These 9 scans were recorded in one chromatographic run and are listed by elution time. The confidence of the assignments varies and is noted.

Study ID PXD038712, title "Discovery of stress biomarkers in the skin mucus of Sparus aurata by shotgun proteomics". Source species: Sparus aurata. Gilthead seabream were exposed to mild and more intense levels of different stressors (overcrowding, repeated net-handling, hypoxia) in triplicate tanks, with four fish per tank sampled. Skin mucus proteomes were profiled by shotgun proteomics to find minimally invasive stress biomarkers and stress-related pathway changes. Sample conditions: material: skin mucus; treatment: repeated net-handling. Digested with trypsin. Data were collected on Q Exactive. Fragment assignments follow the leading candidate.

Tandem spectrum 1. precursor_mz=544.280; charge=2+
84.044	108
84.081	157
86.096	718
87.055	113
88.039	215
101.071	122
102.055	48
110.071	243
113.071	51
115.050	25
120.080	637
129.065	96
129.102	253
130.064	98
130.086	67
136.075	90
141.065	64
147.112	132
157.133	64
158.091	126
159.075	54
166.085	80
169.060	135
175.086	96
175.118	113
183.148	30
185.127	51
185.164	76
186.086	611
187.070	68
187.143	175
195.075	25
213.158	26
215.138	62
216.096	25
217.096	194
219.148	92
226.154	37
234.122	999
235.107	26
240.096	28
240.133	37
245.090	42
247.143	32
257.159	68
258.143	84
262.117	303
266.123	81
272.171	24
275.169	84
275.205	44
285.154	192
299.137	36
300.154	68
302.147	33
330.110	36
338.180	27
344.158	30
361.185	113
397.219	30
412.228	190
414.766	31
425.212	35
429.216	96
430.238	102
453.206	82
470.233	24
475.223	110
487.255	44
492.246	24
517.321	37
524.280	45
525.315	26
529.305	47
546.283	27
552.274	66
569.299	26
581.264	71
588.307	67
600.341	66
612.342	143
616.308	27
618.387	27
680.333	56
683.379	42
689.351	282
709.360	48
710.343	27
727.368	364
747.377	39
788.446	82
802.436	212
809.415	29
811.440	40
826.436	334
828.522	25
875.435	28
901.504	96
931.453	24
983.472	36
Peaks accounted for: 147.112 y1, 275.169 y2, 412.228 y3, 525.315 y4, 612.342 y5, 727.368 y6, 826.436 y7, 487.255 y8++, 262.117 b2, 361.185 b3, 129.102 y1-H2O, 130.086 y1-NH3, 257.159 y2-H2O, 258.143 y2-NH3, 709.360 y6-H2O, 710.343 y6-NH3, 809.415 y7-NH3, 245.090 b2-NH3, 344.158 b3-NH3, 87.055 a1, 234.122 a2, 219.148 FV-CO internal, 247.143 FV internal, 266.123 HQ internal, 338.180 SLH internal, 453.206 DSLH internal, 84.044 Q-NH3 immonium, 84.081 K-NH3 immonium, 86.096 L/I immonium, 88.039 D immonium, 101.071 Q immonium, 110.071 H immonium, 120.080 F immonium
Shortlist:
1. NFVDSLHQK (very strong)
Chemical formula: C48H74N14O15
Protein's organism: Sparus aurata
Measured neutral mass: 1086.545 Da
Residues the ladder does not order: none

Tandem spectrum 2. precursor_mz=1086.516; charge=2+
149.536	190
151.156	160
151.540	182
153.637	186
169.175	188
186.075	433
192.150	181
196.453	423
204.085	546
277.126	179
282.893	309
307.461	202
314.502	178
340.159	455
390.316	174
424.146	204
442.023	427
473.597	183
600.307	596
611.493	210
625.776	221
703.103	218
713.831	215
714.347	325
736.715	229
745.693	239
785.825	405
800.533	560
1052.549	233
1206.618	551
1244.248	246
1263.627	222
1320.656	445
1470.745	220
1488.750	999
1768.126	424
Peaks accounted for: 600.307 y6, 714.347 y7, 1052.549 y11, 1206.618 y13, 1263.627 y14, 1320.656 y15, 1488.750 y17, 1470.745 y17-H2O, 424.146 b4-NH3, 340.159 NPQ internal
Shortlist:
1. DNNPQNPAGGPGPAAVNPGAAER picked at isotope +1 (strong)
Chemical formula: C89H139N31O33
Protein's organism: Sparus aurata
Measured neutral mass: 2171.017 Da (M+1 peak)
Residues the ladder does not order: D1-N6, P7-A8, P11-G12, P13-V16, P18-R23

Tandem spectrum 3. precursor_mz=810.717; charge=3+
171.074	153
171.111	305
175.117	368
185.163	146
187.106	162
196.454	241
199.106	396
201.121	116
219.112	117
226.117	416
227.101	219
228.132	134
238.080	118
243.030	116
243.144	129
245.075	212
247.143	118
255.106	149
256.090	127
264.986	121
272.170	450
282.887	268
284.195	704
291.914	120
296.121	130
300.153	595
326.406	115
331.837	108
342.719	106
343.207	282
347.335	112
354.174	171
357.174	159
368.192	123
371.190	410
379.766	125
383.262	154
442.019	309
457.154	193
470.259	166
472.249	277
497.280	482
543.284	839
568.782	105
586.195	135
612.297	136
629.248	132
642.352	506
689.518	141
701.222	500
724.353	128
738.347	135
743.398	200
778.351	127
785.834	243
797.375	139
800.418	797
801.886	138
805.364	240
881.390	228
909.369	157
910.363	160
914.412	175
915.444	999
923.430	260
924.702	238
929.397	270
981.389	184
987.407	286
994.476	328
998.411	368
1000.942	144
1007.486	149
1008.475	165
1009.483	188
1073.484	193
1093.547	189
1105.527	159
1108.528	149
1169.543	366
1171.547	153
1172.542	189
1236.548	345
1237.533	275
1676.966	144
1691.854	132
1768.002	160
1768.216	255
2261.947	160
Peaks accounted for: 175.117 y1, 272.170 y2, 343.207 y3, 472.249 y4, 543.284 y5, 642.352 y6, 743.398 y7, 800.418 y8, 915.444 y9, 994.476 y19++, 998.411 b10, 296.121 b3-H2O, 909.369 b9-H2O, 981.389 b10-NH3, 300.153 VAE internal, 354.174 PQQ internal, 371.190 VAEA internal
Shortlist:
1. TDPQQNGGEAFVNRDGTVAEAPR picked at isotope +1 (strong)
2. TDPQQN[+0.9840]GGEAFVNRDGTVAEAPR (very weak)
Chemical formula: C100H157N33O38
Protein's organism: Sparus aurata
Measured neutral mass: 2429.129 Da (M+1 peak)
Residues the ladder does not order: T1-Q4, Q5-A10, F11-R14

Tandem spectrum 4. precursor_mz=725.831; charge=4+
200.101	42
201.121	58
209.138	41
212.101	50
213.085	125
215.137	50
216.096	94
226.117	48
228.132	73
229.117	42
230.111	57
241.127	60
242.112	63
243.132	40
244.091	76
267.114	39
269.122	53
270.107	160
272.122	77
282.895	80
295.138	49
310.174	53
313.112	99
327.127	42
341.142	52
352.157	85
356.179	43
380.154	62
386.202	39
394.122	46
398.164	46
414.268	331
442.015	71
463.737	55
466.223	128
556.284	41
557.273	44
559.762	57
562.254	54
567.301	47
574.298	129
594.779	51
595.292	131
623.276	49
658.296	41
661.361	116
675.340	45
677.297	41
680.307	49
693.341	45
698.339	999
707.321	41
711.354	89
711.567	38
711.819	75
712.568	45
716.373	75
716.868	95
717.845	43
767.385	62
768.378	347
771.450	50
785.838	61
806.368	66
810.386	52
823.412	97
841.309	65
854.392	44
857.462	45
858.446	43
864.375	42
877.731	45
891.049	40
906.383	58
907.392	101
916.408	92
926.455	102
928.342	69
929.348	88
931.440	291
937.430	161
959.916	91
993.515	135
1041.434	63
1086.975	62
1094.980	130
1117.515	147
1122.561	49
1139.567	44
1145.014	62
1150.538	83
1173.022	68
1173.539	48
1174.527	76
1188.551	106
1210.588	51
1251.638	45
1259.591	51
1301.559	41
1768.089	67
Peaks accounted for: 414.268 y4, 574.298 y5, 711.354 y6, 356.179 y6++, 768.378 y7, 931.440 y8, 466.223 y8++, 1117.515 y9, 1188.551 y10, 594.779 y10++, 1259.591 y11, 959.916 y16++, 1094.980 y19++, 1173.022 y21++, 877.731 y25+++, 711.567 y27++++, 270.107 b3, 327.127 b4, 398.164 b5, 854.392 b11, 557.273 y5-NH3, 380.154 b5-H2O, 242.112 a3, 212.101 ASA-H2O internal, 216.096 GAS internal, 228.132 AGV internal, 230.111 ASA internal, 244.091 N[+0.9840]GA internal, 341.142 PN[+0.9840]GA internal, 711.819 y27++++ M+1
Shortlist:
1. GPN[+0.9840]GASAGVAAQHSQC[+57.0215]FAAWYGHC[+57.0215]PGLK (strong)
Chemical formula: C126H182N38O38S2
Protein's organism: Sparus aurata
Measured neutral mass: 2899.295 Da
Residues the ladder does not order: P2-N3, S6-A7, G8-V9, H13-F17, P25-K28

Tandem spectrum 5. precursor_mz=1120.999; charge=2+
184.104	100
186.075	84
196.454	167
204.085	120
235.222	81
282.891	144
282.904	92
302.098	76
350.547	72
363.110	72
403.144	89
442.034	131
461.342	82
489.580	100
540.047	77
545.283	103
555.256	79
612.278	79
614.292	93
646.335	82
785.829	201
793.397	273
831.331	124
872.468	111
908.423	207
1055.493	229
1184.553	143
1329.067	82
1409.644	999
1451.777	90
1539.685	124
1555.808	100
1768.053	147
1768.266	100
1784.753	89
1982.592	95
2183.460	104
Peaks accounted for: 545.283 y4, 646.335 y5, 793.397 y6, 908.423 y7, 1055.493 y8, 1409.644 y11, 831.331 b8, 302.098 GED internal, 403.144 TGED internal
Shortlist:
1. VATGEDEEPQEFDFTC[+57.0215]PIR picked at isotope +1 (strong)
Chemical formula: C96H142N24O36S
Protein's organism: Sparus aurata
Measured neutral mass: 2239.983 Da (M+1 peak)
Residues the ladder does not order: V1-E8, P9-E11, C16-R19

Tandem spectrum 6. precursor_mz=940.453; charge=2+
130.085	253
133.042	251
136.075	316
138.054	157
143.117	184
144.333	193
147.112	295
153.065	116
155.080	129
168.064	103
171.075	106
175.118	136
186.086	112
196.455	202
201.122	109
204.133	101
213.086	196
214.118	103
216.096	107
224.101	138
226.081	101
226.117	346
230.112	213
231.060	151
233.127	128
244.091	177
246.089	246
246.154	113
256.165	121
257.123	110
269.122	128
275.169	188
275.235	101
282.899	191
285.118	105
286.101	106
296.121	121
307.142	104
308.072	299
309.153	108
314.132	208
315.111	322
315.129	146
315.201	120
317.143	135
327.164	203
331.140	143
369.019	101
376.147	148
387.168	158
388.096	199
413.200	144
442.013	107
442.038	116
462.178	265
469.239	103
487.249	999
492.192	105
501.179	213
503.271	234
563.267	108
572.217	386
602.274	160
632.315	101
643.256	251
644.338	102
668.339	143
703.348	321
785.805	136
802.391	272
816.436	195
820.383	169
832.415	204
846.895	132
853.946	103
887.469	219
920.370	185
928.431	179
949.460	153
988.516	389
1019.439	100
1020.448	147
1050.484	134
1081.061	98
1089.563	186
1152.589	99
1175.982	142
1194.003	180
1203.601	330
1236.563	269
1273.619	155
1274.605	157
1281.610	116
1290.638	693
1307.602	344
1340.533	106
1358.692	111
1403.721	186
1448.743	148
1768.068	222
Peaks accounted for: 147.112 y1, 204.133 y2, 275.169 y3, 487.249 y5, 602.274 y6, 802.391 y8, 949.460 y9, 130.085 y1-NH3, 469.239 y5-H2O
Shortlist:
1. NSPQTAAM[+15.9949]LFTVDPDAGK picked at isotope +1 (moderate)
2. NSP[+15.9949]QTAAMLFTVDPDAGK picked at isotope +1 (very weak)
Protein's organism: Sparus aurata
Measured neutral mass: 1878.891 Da (M+1 peak)

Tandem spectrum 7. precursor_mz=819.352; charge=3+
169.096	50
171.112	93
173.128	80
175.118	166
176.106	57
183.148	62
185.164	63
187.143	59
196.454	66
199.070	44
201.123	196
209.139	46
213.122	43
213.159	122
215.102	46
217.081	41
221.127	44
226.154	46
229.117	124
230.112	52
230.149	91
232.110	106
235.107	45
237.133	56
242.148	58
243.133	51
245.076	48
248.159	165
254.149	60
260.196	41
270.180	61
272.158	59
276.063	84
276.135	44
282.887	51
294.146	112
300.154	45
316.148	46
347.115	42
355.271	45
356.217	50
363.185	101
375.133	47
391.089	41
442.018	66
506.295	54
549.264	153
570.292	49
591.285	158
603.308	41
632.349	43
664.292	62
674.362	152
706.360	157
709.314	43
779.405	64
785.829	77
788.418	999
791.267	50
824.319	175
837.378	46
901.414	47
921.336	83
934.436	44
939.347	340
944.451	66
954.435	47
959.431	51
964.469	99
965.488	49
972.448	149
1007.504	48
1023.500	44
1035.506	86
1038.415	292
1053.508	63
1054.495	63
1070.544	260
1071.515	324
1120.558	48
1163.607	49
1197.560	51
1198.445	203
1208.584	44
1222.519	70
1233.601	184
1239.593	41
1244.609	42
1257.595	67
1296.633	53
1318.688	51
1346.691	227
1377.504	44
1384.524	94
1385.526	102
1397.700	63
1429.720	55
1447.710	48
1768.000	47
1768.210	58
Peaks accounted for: 248.159 y2, 363.185 y3, 664.292 y5, 824.319 y6, 939.347 y7, 1038.415 y8, 1198.445 y9, 1384.524 y10, 171.112 b2, 272.158 b3, 549.264 b5, 901.414 b9, 972.448 b10, 1071.515 b11, 1257.595 b12, 709.314 b13++, 230.149 y2-H2O, 921.336 y7-H2O, 254.149 b3-H2O, 954.435 b10-H2O, 1053.508 b11-H2O, 1054.495 b11-NH3, 1239.593 b12-H2O, 944.451 a10, 230.112 TGA internal, 375.133 C[+57.0215]VD internal, 391.089 DC[+57.0215]D internal, 1385.526 y10 M+1
Shortlist:
1. LGTYNGHTGAVWC[+57.0215]VDC[+57.0215]DWDTK picked at isotope +1 (very strong)
Chemical formula: C106H151N29O35S2
Protein's organism: Sparus aurata
Measured neutral mass: 2455.034 Da (M+1 peak)
Residues the ladder does not order: L1-G2, Y4-N5, G6-G9, D17-W18, T20-K21

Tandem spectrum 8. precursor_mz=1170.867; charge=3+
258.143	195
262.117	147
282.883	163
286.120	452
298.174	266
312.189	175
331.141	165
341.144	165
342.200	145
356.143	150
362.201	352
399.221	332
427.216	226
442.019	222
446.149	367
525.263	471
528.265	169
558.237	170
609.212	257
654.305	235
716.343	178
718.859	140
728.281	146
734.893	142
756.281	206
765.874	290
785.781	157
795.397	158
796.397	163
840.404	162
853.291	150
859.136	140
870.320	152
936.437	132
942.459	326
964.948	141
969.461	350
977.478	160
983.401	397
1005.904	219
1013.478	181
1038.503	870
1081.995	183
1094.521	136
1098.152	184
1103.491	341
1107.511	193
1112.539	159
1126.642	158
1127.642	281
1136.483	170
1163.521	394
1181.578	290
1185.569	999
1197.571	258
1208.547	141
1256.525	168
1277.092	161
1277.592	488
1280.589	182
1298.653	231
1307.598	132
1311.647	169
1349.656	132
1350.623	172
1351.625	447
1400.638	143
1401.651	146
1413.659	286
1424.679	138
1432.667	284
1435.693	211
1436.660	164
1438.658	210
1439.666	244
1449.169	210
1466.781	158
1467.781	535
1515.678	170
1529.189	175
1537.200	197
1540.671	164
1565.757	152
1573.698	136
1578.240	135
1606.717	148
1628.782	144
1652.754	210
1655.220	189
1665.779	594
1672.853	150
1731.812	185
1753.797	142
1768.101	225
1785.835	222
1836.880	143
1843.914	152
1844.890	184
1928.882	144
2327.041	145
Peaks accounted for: 362.201 y3, 525.263 y4, 654.305 y5, 840.404 y7, 1038.503 y9, 1185.569 y10, 1298.653 y11, 936.437 y16++, 1928.882 y17, 964.948 y17++, 1081.995 y19++, 1163.521 y20++, 1277.092 y22++, 1350.623 y23++, 1540.671 y26++, 1103.491 y28+++, 298.174 b3, 258.143 y2-NH3, 286.120 PMG internal, 446.149 PMGC[+57.0215] internal, 609.212 PMGC[+57.0215]Y internal, 756.281 PMGC[+57.0215]YF internal, 1277.592 y22++ M+1
Shortlist:
1. SLPMGC[+57.0215]YFNIYSFGSGYEHIFPTSVEYSQK picked at isotope +2 (strong)
Chemical formula: C162H226N36O48S2
Protein's organism: Sparus aurata
Measured neutral mass: 3509.579 Da (M+2 peak)
Residues the ladder does not order: S1-L2, G5-Y7, N9-I10, S12-F13, S15-H19, P22-T23, S24-V25, S28-K30

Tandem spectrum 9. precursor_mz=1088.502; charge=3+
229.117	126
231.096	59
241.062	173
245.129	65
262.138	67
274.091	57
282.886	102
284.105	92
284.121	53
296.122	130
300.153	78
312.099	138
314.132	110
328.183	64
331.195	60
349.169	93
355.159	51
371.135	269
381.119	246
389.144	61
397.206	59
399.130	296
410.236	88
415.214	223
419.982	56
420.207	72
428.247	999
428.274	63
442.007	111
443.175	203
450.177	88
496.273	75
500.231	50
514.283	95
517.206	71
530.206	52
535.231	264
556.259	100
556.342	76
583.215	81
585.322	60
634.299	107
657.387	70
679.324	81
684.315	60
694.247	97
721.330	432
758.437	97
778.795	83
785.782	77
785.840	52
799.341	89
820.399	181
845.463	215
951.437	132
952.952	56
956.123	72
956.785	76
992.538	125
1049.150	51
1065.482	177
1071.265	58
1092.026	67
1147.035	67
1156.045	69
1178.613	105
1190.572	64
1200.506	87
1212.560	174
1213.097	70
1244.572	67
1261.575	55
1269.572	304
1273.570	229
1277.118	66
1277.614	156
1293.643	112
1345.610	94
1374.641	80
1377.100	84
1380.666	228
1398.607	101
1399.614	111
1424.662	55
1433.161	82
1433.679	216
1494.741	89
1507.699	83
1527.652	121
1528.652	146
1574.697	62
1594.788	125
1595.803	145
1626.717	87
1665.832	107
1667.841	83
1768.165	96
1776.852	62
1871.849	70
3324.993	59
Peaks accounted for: 331.195 y3, 428.247 y4, 556.342 y5, 657.387 y6, 758.437 y7, 845.463 y8, 992.538 y9, 1178.613 y10, 1293.643 y11, 1380.666 y12, 1594.788 y14, 1665.832 y15, 1433.161 y25++, 241.062 b2, 312.099 b3, 399.130 b4, 583.215 b6, 410.236 y4-H2O, 1776.852 y16-NH3, 1147.035 y20-NH3++, 1424.662 y25-NH3++, 381.119 b4-H2O, 694.247 b7-H2O, 284.105 a3, 371.135 a4, 296.122 PSE-H2O internal, 314.132 PSE internal, 389.144 DC[+57.0215]I internal, 443.175 PSEE internal, 500.231 EELQ internal, 517.206 LQDC[+57.0215] internal, 556.259 PSEEL internal, 684.315 PSEELQ internal, 1595.803 y14 M+1
Shortlist:
1. C[+39.9949]PASPSEELQDC[+57.0215]IQATLSDWFSTTKPPSK (moderate)
Measured neutral mass: 3262.484 Da